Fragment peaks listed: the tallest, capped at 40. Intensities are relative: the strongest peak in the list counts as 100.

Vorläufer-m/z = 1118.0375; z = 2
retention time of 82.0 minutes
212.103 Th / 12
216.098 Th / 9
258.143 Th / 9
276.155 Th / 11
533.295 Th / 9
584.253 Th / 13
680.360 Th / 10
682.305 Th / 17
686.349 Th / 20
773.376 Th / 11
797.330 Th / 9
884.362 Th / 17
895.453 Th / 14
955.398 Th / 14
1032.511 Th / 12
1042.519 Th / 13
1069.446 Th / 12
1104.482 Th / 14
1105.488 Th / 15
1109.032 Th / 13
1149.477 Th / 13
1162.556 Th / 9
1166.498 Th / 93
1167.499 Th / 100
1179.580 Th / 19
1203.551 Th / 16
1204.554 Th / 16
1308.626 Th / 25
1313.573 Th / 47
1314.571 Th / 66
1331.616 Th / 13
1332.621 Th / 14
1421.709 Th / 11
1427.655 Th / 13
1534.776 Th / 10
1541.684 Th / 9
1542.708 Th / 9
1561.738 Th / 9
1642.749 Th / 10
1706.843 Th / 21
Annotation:
276.155 y2 +EK
533.295 y5 +GTV
680.360 y6 +F
895.453 y8 +SQ
1042.519 y9 +F
1179.580 y10 +H
1308.626 y11 +E
1421.709 y12 +I
1534.776 y13 +L
1706.843 y15 +GD
1427.655 b13
258.143 y2-H2O
1162.556 y10-NH3
1109.032 prec-H2O²⁺
ID: GDVAE(+57.02)GDLIEHFSQFGTVEK [uncertain] or GD(+57.02)VAEGDLIEHFSQFGTVEK [outside chance] or (+57.02)-GDVAEGDLIEHFSQFGTVEK [outside chance]
Positional isomers that this scan does not fully resolve.
Precursor neutral mass: 2234.060 Da

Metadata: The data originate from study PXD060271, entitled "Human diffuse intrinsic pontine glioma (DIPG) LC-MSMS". Sample origin: Homo sapiens. Sample details: material: cells; extract: anti-Flag immunoprecipitation. Digested with trypsin. Run on Q Exactive HF, fragmented with HCD.